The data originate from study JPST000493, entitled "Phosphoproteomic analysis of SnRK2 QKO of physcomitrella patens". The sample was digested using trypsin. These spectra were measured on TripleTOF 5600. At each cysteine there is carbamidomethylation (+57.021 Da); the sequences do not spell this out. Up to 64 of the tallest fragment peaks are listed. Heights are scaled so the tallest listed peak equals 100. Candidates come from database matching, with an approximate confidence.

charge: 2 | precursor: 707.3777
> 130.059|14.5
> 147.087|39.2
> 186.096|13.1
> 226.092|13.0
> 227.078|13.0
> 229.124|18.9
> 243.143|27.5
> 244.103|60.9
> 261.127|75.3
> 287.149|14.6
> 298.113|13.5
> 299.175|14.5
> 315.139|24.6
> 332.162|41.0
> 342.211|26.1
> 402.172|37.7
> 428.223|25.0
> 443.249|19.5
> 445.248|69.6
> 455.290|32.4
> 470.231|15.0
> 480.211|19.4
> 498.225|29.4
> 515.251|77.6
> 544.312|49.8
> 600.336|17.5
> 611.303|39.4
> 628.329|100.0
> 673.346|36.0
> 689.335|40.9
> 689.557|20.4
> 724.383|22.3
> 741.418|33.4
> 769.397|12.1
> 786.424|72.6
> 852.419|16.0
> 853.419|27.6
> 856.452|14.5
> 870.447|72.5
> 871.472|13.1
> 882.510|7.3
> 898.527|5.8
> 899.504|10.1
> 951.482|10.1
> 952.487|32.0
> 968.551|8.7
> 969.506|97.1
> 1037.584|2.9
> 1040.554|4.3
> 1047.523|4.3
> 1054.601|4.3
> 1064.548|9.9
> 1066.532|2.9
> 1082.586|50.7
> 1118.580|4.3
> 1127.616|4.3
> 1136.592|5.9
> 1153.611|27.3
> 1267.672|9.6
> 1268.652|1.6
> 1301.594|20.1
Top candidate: NATDLILEVLANQ (very likely)
Modified residues: none | Elemental formula: C61H104N16O22 | Precursor error: -7.3 ppm | Intensity explained: 56% | Cleavages seen: 8 of 12 | Precursor neutral mass: 1412.741 Da | Residues the ladder does not order: N1-T3, D4-L5, A11-N12
Annotated peaks: [(332.162, "y3"), (443.249, "internal-TDLI"), (445.248, "y4"), (498.225, "b5-NH3"), (515.251, "b5"), (544.312, "y5"), (611.303, "b6-NH3"), (628.329, "b6"), (673.346, "y6"), (724.383, "b7-NH3"), (741.418, "b7"), (769.397, "y7-NH3"), (786.424, "y7"), (853.419, "b8-NH3"), (870.447, "b8"), (882.510, "y8-NH3"), (899.504, "y8"), (952.487, "b9-NH3"), (969.506, "b9"), (1054.601, "a10"), (1082.586, "b10"), (1127.616, "y10"), (1136.592, "b11-NH3"), (1267.672, "b12")]